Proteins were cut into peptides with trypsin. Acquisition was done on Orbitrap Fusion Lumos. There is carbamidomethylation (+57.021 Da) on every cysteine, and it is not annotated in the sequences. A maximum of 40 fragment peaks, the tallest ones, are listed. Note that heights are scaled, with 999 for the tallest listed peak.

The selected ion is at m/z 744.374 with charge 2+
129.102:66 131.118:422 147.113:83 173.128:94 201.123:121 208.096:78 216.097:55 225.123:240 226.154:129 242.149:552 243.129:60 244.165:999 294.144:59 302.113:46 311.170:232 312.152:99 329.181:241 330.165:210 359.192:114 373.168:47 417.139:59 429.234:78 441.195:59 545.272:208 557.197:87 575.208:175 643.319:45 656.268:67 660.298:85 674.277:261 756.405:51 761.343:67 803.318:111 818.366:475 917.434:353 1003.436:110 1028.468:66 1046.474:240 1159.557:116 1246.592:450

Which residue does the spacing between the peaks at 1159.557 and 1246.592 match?
Measured gap 87.035 versus residue mass 87.032: a match to serine (S).

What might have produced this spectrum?
1) LQSLEVGTDWDPK (almost certain, 99%)

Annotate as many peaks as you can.
y1 147.113; y2 244.165; y3 359.192; y4 545.272; y5 660.298; y6 761.343; y7 818.366; y8 917.434; y9 1046.474; y10 1159.557; y11 1246.592; b2 242.149; b3 329.181; y1-H2O 129.102; y2-H2O 226.154; y9-H2O 1028.468; b2-NH3 225.123; b3-H2O 311.170; b3-NH3 312.152; SL-CO internal 173.128; SL internal 201.123; QS internal 216.097; DW internal 302.113; SLE internal 330.165; VGTD internal 373.168; DWD internal 417.139; SLEV internal 429.234